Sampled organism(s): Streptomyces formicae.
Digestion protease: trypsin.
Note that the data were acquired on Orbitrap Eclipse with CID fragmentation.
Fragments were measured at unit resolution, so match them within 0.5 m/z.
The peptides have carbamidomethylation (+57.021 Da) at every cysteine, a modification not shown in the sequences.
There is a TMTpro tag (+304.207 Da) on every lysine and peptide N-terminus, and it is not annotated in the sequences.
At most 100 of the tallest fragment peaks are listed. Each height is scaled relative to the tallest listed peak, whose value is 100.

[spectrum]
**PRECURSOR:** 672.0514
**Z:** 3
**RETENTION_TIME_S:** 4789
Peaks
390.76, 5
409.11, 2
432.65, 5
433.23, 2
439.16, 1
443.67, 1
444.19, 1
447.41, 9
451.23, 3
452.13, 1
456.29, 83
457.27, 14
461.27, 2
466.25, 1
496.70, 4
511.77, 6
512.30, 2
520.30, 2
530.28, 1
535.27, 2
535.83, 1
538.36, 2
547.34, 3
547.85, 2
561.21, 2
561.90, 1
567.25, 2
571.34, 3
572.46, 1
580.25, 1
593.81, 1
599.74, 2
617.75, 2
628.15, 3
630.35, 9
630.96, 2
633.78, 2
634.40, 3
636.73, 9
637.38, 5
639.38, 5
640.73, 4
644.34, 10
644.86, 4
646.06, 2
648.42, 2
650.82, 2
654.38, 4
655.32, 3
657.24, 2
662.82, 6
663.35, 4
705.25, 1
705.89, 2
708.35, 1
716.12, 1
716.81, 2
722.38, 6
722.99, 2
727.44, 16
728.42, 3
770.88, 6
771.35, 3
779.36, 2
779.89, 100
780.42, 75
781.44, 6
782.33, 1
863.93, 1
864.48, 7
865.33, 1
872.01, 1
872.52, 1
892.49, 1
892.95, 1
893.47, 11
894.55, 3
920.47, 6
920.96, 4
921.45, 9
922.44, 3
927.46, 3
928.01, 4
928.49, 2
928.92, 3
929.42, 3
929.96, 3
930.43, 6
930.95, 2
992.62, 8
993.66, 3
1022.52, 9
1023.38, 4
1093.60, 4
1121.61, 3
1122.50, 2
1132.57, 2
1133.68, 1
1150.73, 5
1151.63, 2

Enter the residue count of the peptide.
17 residues.

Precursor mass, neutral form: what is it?
Using (m/z − 1.00728) × 3, the mass is 2013.132 Da.

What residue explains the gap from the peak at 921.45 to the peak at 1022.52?
Between the peaks lies a gap of 101.07, matching threonine (T), for which the residue mass is 101.05.

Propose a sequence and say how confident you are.
SAGFLLVTGHGVDPALR
Match probability: 99%
Runners-up: -

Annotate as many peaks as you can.
779.89: b(13)²⁺
456.29: y(4)
780.42: b(5)
727.44: y(7)
457.27: y(4) M+1
893.47: b(6)
644.34: b(10)²⁺
921.45: y(9)
447.41: b(6)²⁺
1022.52: y(10)
992.62: b(7)
864.48: y(8)
920.47: b(16)²⁺
781.44: b(5) M+1
511.77: y(10)²⁺
722.38: b(12)²⁺
1150.73: b(9)
1023.38: y(10) M+1
1093.60: b(8)
728.42: y(7) M+1
922.44: y(9) M+1
993.66: b(7) M+1
894.55: b(6) M+1
1121.61: y(11)
571.34: y(5)
520.30: b(3)
461.27: y(9)²⁺
1122.50: y(11) M+1
1151.63: b(9) M+1
572.46: y(5) M+1
865.33: y(8) M+1

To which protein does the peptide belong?
Oxidoreductase, 2OG-Fe(II) oxygenase family (KY5_4596c, A0A291QDR4), residues 68 to 84.

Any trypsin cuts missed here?
There are none.

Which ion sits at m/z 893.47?
The peak at m/z 893.47 is assigned to b(6), which represents the first 6 residues (SAGFLL), charge 1+.